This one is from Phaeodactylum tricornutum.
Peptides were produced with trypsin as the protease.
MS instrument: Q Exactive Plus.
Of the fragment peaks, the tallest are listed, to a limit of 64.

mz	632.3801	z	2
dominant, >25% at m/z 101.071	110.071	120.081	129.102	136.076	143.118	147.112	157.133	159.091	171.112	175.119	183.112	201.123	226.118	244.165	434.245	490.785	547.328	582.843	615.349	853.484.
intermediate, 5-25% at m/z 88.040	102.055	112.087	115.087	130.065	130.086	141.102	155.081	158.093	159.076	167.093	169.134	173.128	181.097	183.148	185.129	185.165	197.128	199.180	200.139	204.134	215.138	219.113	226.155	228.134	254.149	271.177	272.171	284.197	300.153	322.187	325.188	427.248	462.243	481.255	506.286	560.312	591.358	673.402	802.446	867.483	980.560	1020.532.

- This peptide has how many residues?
  Length: 12 residues.

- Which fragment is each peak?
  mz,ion
175.119,y1 +R
560.312,y6
673.402,y7 +L
867.483,y8 +H[Carbamidomethyl]
434.245,y8²⁺
980.560,y9 +L
490.785,y9²⁺
547.328,y10²⁺ +L
582.843,y11²⁺ +A
171.112,b2 +VA
284.197,b3 +L
591.358,b5 +LH[Carbamidomethyl]
158.093,y1-NH3
143.118,a2
110.071,Imm-H
112.087,Imm-R-NH3

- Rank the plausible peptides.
  VALLH[Carbamidomethyl]LGSLGAR
Chance of being right: 0.90

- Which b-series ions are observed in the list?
  b2, b3 and b5.

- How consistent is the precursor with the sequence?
  The m/z should be 632.3802 in theory, so the error is -0.2 ppm.